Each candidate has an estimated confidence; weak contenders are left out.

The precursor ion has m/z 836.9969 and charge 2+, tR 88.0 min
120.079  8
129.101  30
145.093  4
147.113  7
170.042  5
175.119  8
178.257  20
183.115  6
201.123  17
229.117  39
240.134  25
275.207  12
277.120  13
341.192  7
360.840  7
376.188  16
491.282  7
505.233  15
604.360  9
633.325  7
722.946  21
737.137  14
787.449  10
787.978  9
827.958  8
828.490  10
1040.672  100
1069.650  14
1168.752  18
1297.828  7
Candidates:
- VEFEKPLLLLSEKK (confident)
Modified residues: none
Calculated mass: 1671.9811 Da
Precursor error: -1.1 ppm
Intensity explained: 76%
Cleavages seen: 9 of 13
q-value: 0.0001
Peak identities:
120.08,imm(F)
129.10,y1-H2O
147.11,y1
201.12,a2
229.12,b2
275.21,y2
277.12,int EF
376.19,b3
491.28,y4
505.23,b4
604.36,y5
633.33,b5
722.95,y12^2
787.45,y13^2
828.49,parent-NH3^2
1040.67,y9
1069.65,b9
1168.75,y10
1297.83,y11

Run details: Sample conditions: organism: Saccharomyces cerevisiae. Digestion protease: trypsin. Fragmentation technique: HCD.